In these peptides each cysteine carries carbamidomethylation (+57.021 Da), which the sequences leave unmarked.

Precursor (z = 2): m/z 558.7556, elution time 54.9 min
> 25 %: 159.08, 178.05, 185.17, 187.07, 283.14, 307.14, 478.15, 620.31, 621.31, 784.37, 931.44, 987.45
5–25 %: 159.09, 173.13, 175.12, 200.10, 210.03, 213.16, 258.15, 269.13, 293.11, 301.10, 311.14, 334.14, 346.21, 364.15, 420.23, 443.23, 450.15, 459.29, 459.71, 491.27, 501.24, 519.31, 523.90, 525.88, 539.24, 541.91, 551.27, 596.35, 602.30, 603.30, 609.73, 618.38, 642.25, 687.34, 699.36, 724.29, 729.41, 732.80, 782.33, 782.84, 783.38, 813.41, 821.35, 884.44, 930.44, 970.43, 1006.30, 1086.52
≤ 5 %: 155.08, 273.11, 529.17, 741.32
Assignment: GEFYEALCK - very high
Modified residues: only the fixed ones
Chemical formula: C50H73N11O16S
Calculated mass: 1115.4957 Da
Precursor mass error: +0.8 ppm
Matched intensity: 21%
Backbone bonds with an ion: 6 of 8
From protein: NADH:ubiquinone reductase (non-electrogenic) (CHLRE_19g750547v5, A0A2K3CNE3)
Protein positions: 146-154
Neutral mass: 1115.497 Da
Order not fixed by the main ion series: G1-E2, C8-K9
Labelled peaks: 307.14 y2, 159.08 a2, 187.07 b2, 620.31 y5, 783.38 y6, 491.27 y4, 420.23 y3, 364.15 int(YEA), 602.30 y5-H2O, 334.14 b3, 930.44 y7

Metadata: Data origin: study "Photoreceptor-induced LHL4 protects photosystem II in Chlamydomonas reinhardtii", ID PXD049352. The sample was obtained from Chlamydomonas reinhardtii. Digestion of the proteins employed trypsin. MS used: Orbitrap Exploris 480.